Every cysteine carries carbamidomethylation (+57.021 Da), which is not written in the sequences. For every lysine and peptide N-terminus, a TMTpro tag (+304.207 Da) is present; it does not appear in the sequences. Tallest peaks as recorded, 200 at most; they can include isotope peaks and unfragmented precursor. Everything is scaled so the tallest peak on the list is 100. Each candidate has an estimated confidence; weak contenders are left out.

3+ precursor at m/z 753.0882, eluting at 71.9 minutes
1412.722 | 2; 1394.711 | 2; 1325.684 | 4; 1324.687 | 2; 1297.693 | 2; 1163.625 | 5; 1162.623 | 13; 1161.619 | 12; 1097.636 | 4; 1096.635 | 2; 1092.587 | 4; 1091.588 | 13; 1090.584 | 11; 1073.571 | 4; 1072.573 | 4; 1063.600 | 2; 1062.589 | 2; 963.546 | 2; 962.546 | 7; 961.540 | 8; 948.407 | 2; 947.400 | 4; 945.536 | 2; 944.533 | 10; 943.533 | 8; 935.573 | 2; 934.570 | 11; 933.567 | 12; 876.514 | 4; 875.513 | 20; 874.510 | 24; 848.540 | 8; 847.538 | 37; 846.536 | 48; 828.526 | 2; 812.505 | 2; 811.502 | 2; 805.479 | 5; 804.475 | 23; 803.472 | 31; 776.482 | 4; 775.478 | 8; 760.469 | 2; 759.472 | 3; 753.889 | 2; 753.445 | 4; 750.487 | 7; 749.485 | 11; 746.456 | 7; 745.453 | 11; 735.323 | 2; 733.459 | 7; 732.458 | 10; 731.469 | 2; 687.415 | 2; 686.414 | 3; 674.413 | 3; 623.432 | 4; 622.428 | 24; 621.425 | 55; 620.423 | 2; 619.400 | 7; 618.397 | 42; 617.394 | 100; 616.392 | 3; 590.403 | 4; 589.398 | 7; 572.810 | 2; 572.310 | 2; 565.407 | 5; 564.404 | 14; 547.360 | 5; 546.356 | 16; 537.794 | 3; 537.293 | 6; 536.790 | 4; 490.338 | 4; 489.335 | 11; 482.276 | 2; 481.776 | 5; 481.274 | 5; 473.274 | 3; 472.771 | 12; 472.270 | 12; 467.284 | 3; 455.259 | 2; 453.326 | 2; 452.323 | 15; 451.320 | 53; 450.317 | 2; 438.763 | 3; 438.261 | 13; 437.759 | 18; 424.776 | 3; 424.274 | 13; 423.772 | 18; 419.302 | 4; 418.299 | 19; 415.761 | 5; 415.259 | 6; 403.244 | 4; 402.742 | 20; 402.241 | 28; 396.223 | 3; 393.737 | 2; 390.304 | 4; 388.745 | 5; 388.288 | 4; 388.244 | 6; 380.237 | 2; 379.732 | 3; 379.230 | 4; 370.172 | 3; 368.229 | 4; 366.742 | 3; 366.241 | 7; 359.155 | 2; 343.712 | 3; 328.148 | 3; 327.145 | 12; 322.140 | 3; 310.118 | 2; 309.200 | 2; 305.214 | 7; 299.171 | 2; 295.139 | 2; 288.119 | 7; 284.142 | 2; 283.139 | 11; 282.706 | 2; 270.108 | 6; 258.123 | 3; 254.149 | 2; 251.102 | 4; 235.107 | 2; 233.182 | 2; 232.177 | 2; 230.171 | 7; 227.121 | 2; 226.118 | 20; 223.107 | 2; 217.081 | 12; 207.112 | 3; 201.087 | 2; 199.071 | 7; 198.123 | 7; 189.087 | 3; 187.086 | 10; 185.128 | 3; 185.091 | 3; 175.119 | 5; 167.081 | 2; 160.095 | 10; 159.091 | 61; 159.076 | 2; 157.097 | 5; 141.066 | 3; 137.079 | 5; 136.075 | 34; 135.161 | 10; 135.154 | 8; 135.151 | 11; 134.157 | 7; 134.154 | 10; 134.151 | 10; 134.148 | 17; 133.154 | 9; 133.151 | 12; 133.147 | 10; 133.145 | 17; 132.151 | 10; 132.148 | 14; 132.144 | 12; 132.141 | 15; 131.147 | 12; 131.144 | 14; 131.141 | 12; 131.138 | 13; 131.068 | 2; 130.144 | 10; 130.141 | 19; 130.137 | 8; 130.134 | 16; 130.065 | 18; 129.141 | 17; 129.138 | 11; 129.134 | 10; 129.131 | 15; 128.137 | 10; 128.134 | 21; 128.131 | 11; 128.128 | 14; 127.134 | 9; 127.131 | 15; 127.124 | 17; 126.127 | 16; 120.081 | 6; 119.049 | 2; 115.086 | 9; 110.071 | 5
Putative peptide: LAGAWASEAYSPQGLK (prob. 99%)
Mods: only the fixed ones | Elemental formula: C91[13C]14H163N21[15N]4O29 | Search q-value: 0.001 | Protein: Cytochrome c oxidase subunit 7A2-like, mitochondrial (COX7A2L, O14548) | Residues: 12-27 | Neutral mass: 2256.243 Da
What each peak is: 126.127 -> reporter ion, 127.124 -> reporter ion, 127.131 -> reporter ion, 127.134 -> reporter ion, 128.128 -> reporter ion, 128.131 -> reporter ion, 128.134 -> reporter ion, 128.137 -> reporter ion, 129.131 -> reporter ion, 129.134 -> reporter ion, 129.138 -> reporter ion, 129.141 -> reporter ion, 130.134 -> reporter ion, 130.137 -> reporter ion, 130.141 -> reporter ion, 130.144 -> reporter ion, 131.138 -> reporter ion, 131.141 -> reporter ion, 131.144 -> reporter ion, 131.147 -> reporter ion, 132.141 -> reporter ion, 132.144 -> reporter ion, 132.148 -> reporter ion, 132.151 -> reporter ion, 133.145 -> reporter ion, 133.147 -> reporter ion, 133.151 -> reporter ion, 133.154 -> reporter ion, 134.148 -> reporter ion, 134.151 -> reporter ion, 134.154 -> reporter ion, 134.157 -> reporter ion, 135.151 -> reporter ion, 135.154 -> reporter ion, 135.161 -> reporter ion, 136.075 -> imm Y, 137.079 -> imm Y isotope, 141.066 -> int. AS-H2O, 157.097 -> int. SP-CO, 159.076 -> int. AS, 159.091 -> imm W, 160.095 -> imm W isotope, 167.081 -> int. SP-H2O, 185.091 -> int. SP, 189.087 -> int. SE-CO, 198.123 -> int. PQ-CO, 199.071 -> int. SE-H2O, 201.087 -> int. EA, 207.112 -> int. AY-CO, 217.081 -> int. SE, 223.107 -> int. YS-CO, 226.118 -> int. PQ, 227.121 -> int. PQ isotope, 235.107 -> int. AY, 251.102 -> int. YS, 258.123 -> int. AW, 270.108 -> int. ASE-H2O, 282.706 -> y2^2+, 283.139 -> int. PQG, 284.142 -> int. PQG isotope, 288.119 -> int. ASE, 299.171 -> int. QGL, 305.214 -> intact tag, 322.140 -> int. AYS, 359.155 -> int. ASEA, 370.172 -> int. SPQG, 390.304 -> a1, 396.223 -> int. PQGL, 415.259 -> y5-NH3^2+, 415.761 -> y5-NH3^2+ isotope, 418.299 -> b1, 419.302 -> b1 isotope, 423.772 -> y5^2+, 424.274 -> y5^2+ isotope, 424.776 -> y5^2+ 2nd isotope, 451.320 -> y1, 452.323 -> y1 isotope, 453.326 -> y1 2nd isotope, 467.284 -> y6^2+, 489.335 -> b2, 490.338 -> b2 isotope, 546.356 -> b3, 547.360 -> b3 isotope, 564.404 -> y2, 565.407 -> y2 isotope, 589.398 -> a4, 590.403 -> a4 isotope, 617.394 -> b4, 618.397 -> b4 isotope, 619.400 -> b4 2nd isotope, 621.425 -> y3, 622.428 -> y3 isotope, 623.432 -> y3 2nd isotope, 731.469 -> y4-H2O, 732.458 -> y4-NH3, 733.459 -> y4-NH3 isotope, 749.485 -> y4, 750.487 -> y4 isotope, 775.478 -> a5, 776.482 -> a5 isotope, 803.472 -> b5, 804.475 -> b5 isotope, 805.479 -> b5 2nd isotope, 846.536 -> y5, 847.538 -> y5 isotope, 848.540 -> y5 2nd isotope, 874.510 -> b6, 875.513 -> b6 isotope, 876.514 -> b6 2nd isotope, 933.567 -> y6, 934.570 -> y6 isotope, 935.573 -> y6 2nd isotope, 943.533 -> b7-H2O, 961.540 -> b7, 962.546 -> b7 isotope, 963.546 -> b7 2nd isotope, 1062.589 -> a8, 1063.600 -> a8 isotope, 1072.573 -> b8-H2O, 1073.571 -> b8-H2O isotope, 1090.584 -> b8, 1091.588 -> b8 isotope, 1092.587 -> b8 2nd isotope, 1096.635 -> y7, 1161.619 -> b9, 1162.623 -> b9 isotope, 1163.625 -> b9 2nd isotope, 1324.687 -> b10, 1325.684 -> b10 isotope

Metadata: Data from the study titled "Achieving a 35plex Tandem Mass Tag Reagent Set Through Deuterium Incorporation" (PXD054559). The sample was sourced from Homo sapiens. Sample details: material: cells. Digestion of the proteins employed trypsin. For these spectra the fragmentation method was HCD.